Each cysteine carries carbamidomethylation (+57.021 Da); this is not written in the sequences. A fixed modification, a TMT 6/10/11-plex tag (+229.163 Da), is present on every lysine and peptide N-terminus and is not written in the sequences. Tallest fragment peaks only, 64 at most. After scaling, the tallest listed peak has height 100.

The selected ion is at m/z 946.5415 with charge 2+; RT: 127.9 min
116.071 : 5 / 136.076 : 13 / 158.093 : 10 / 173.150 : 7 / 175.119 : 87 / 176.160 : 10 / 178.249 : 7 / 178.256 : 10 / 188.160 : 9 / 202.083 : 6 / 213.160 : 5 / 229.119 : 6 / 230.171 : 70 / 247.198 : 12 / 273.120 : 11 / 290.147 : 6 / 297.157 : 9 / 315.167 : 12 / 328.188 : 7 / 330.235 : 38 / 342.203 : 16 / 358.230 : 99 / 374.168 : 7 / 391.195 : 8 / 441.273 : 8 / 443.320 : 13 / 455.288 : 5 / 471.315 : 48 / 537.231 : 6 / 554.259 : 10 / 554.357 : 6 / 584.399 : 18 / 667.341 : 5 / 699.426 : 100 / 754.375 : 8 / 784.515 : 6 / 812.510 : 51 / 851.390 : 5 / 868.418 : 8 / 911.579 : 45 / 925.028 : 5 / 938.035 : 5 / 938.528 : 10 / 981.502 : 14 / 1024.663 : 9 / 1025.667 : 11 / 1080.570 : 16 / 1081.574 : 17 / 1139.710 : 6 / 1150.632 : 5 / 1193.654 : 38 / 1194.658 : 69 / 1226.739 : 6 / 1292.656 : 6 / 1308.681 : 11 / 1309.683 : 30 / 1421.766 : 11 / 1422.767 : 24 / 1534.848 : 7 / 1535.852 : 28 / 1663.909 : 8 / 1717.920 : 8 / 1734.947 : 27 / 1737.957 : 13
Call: QLLDIVINSLYTDR
P(correct): 99%
Calculated mass: 1891.0618 Da
Precursor mass error: +3.5 ppm
Explained intensity: 74%
Backbone bonds with an ion: 13 of 13
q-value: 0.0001
Protein: Chaperone protein HtpG (htpG, Q24VT7)
Position in protein: 15-28
Order not fixed by the main ion series: none
Annotated peaks: 136.076 imm Y | 158.093 y(1)-NH3 | 175.119 y(1) | 202.083 int(NS) | 213.160 int(IV) | 229.119 int(LD) | 230.171 tag ion | 273.120 y(2)-NH3 | 290.147 y(2) | 297.157 int(INS-H2O) | 315.167 int(INS) | 328.188 int(DIV) | 330.235 a(1) | 342.203 int(LLD) | 358.230 b(1) | 374.168 y(3)-NH3 | 391.195 y(3) | 441.273 int(LDIV) | 443.320 a(2) | 455.288 int(LLDI) | 471.315 b(2) | 537.231 y(4)-NH3 | 554.259 y(4) | 584.399 b(3) | 667.341 y(5) | 699.426 b(4) | 754.375 y(6) | 784.515 a(5) | 812.510 b(5) | 851.390 y(7)-NH3 | 868.418 y(7) | 911.579 b(6) | 938.035 precursor-NH3 2+ | 981.502 y(8) | 1024.663 b(7) | 1025.667 b(7) isotope | 1080.570 y(9) | 1081.574 y(9) isotope | 1193.654 y(10) | 1308.681 y(11) | 1421.766 y(12) | 1534.848 y(13)

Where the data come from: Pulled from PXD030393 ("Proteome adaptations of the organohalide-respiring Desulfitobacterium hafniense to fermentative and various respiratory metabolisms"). Sample species: Desulfitobacterium hafniense DCB-2. Sample details: strain: DCB-2; material: cells; extract: OFF-Gel peptide fraction; fraction: 01. Digestion enzyme: trypsin. Data were collected with HCD fragmentation on Orbitrap Fusion Lumos.